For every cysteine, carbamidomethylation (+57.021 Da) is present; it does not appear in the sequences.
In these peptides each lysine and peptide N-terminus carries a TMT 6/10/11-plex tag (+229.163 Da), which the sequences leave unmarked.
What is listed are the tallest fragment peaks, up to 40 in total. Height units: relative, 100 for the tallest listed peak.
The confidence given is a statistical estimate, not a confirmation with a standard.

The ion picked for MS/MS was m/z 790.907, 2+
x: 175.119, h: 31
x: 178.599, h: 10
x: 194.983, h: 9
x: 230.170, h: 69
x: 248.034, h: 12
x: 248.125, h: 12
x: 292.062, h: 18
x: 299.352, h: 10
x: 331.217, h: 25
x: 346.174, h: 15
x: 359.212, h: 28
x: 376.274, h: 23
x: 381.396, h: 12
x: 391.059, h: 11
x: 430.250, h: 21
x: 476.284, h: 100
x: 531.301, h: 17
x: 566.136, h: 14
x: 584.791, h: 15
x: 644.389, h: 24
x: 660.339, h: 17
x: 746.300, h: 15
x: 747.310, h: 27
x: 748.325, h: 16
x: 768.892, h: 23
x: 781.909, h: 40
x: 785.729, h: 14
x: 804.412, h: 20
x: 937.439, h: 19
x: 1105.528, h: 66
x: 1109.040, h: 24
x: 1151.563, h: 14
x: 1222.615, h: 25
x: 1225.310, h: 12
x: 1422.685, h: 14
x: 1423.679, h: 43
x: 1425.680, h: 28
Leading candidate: EATLCVSDLSTR
Assignment confidence: near certain
PTMs: only the fixed ones
Formula: C62[13C]4H114N17[15N]O24S
Monoisotopic mass: 1579.8079 Da
Share of listed intensity explained: 59%
Bonds covered: 7 of 11
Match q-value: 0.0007
Protein match: 5-hydroxytryptamine receptor 2A (Htr2a, P35363)
Taxon: Mus musculus
Neutral mass: 1579.799 Da
Order not fixed by the main ion series: V6-D8, L9-T11
Fragment ions: 175.119 is y1 | 230.170 is whole tag | 331.217 is a1 | 346.174 is y3-NH3 | 359.212 is b1 | 430.250 is b2 | 476.284 is y4 | 531.301 is b3 | 644.389 is b4 | 660.339 is y6-H2O | 781.909 is precursor-H2O++ | 804.412 is b5 | 937.439 is y8 | 1105.528 is b8 | 1151.563 is y10 | 1222.615 is y11

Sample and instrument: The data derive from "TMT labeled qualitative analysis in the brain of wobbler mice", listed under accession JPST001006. The sample was sourced from Mus musculus. Conditions of this sample: material: brain; tmt mix: wobbler and wild type; fraction: 5. Digestion protease: trypsin. Mass spectrometer: Q Exactive.